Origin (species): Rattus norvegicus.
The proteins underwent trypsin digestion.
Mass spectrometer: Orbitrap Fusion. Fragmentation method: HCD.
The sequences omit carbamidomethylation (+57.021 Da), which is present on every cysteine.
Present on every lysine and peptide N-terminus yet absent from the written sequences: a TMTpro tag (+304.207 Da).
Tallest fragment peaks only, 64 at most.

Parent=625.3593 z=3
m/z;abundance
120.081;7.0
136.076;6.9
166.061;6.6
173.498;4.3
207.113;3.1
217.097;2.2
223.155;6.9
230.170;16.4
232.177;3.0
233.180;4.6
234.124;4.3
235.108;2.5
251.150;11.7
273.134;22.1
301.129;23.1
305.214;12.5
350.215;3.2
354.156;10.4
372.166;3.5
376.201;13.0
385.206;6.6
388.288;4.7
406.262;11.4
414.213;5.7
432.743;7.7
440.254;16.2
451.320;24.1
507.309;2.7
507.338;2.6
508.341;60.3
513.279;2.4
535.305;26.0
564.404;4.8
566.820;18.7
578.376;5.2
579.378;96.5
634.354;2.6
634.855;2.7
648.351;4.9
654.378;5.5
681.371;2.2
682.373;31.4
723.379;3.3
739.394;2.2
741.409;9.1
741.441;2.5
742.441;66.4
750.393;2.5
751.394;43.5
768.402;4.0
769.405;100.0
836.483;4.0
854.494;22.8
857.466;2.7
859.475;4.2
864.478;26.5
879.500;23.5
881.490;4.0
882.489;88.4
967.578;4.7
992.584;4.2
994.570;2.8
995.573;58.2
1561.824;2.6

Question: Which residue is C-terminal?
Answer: K (lysine).

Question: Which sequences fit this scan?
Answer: TEFSIIHYAGK
Confidence in the match: firm
Runners-up: none in contention

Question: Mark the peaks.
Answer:
  120.081 immonium F
  136.076 immonium Y
  207.113 internal FS-CO
  217.097 internal FS-H2O
  223.155 internal IH-CO
  235.108 internal FS
  251.150 internal IH
  273.134 internal HY-CO
  301.129 internal HY
  305.214 whole tag
  372.166 internal HYA
  406.262 b1
  414.213 internal IHY
  440.254 y5 2+
  451.320 y1
  507.309 a2
  508.341 y2
  535.305 b2
  566.820 b7 2+
  579.378 y3
  648.351 b8 2+
  654.378 a3
  682.373 b3
  741.409 a4
  742.441 y4
  751.394 b4-H2O
  769.405 b4
  854.494 a5
  864.478 b5-H2O
  879.500 y5
  882.489 b5
  967.578 a6
  992.584 y6
  995.573 b6

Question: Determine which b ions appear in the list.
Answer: b1, b2, b3, b4, b5, b6, b7 and b8.

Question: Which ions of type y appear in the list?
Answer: y1, y2, y3, y4, y5 and y6.

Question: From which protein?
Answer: Myosin-11 (Fragments) (Myh11, Q63862), residues 436 to 446; the same sequence is also encoded elsewhere (other genes: 1).